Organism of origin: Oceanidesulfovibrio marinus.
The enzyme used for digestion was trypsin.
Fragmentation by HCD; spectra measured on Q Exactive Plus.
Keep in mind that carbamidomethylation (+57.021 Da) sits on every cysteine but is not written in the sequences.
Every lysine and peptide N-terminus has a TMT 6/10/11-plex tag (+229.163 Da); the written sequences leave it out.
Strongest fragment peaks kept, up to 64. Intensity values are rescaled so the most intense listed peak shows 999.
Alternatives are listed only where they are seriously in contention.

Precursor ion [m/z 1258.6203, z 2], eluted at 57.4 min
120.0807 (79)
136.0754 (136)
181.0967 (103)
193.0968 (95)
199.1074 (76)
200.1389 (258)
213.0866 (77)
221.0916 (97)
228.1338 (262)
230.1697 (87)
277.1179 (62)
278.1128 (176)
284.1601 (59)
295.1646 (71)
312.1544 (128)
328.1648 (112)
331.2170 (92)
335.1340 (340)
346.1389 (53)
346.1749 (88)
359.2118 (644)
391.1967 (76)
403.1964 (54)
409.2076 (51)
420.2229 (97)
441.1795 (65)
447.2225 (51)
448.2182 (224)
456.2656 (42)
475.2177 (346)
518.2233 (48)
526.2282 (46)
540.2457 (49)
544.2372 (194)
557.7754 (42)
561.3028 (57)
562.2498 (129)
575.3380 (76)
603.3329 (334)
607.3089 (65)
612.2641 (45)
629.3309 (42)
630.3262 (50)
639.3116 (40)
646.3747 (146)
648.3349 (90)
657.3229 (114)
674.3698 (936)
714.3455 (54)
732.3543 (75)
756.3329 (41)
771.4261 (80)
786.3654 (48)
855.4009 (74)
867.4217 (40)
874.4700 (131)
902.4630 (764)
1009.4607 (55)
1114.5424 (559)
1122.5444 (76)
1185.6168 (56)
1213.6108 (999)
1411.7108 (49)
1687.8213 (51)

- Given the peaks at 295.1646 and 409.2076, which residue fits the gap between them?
  The gap is 114.0430, which matches asparagine (N), residue mass 114.0429.

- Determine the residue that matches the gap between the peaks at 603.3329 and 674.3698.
  Peak-to-peak difference 71.0369; matches alanine (A), residue mass 71.0371.

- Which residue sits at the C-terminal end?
  Tyrosine (Y)

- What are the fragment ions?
  295.1646	y2 +LY
409.2076	y3 +N
359.2118	b1 +E
456.2656	b2 +P
603.3329	b3 +F
674.3698	b4 +A
771.4261	b5 +P
902.4630	b6 +M
1114.5424	b8 +PD
1213.6108	b9 +V
1411.7108	b11 +PT
1687.8213	b13 +FE
391.1967	y3-H2O
612.2641	y5-NH3
331.2170	a1
575.3380	a3
646.3747	a4
874.4700	a6
1185.6168	a9
181.0967	PT-H2O internal
193.0968	GY-CO internal
199.1074	PT internal
200.1389	NL-CO internal
213.0866	PD internal
221.0916	GY internal
228.1338	NL internal
277.1179	FE internal
278.1128	YN internal
312.1544	PDV internal
328.1648	PTF-H2O internal
335.1340	GYN internal
346.1749	PTF internal
441.1795	PMPD internal
448.2182	LGYN internal
475.2177	PTFE internal
540.2457	PMPDV internal
562.2498	PTFES internal
657.3229	PDVPTF internal
120.0807	immonium F
136.0754	immonium Y
230.1697	whole tag

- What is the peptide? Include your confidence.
  EPFAPMPDVPTFESLGYNLY (prob. 0.99)

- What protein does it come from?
  Tripartite tricarboxylate transporter substrate binding protein (DQK91_02530, A0A6P1ZLY3), residues 224 to 243.

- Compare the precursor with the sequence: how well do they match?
  Against the calculated m/z of 1258.6165, the error is +3.0 ppm.

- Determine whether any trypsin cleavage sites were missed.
  No missed cleavages.